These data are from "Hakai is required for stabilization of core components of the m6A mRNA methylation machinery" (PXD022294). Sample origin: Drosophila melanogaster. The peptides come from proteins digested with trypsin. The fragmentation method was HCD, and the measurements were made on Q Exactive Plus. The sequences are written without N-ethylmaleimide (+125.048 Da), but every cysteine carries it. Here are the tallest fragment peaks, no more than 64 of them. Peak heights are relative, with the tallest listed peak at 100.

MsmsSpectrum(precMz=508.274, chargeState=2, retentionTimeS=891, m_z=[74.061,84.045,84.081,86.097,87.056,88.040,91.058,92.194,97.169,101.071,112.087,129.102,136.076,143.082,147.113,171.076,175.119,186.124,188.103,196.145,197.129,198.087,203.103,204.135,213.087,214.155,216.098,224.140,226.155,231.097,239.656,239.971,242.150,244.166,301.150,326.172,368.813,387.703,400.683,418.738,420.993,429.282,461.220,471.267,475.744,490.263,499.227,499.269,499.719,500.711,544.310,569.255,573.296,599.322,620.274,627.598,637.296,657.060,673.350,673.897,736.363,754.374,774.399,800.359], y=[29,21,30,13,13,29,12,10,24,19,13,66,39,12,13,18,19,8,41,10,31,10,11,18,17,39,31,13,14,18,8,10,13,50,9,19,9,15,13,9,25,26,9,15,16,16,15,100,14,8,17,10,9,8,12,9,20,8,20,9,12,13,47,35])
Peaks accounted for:
147.113 → y_1 +K
244.166 → y_2 +P
429.282 → y_4 +GK
544.310 → y_5 +D
673.350 → y_6 +E
774.399 → y_7 +T
387.703 → y_7++
242.150 → b_2 +QI
129.102 → y_1-H2O
226.155 → y_2-H2O
224.140 → b_2-H2O
326.172 → b_3-NH3
569.255 → b_5-H2O
754.374 → b_7-H2O
101.071 → a_1
214.155 → a_2
499.269 → prec-H2O++
301.150 → DGK internal
74.061 → imm T
84.045 → imm E-H2O
84.081 → imm K-NH3
86.097 → imm L/I
88.040 → imm D
Best candidate: QITEDGKPK, very high, 99%
Intensity explained: 49%
Bonds covered: 6 of 8
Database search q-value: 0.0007
Source protein: Trehalose transporter 1 (Tret1, A1Z8N1)
Protein's organism: Drosophila melanogaster
Measured neutral mass: 1014.533 Da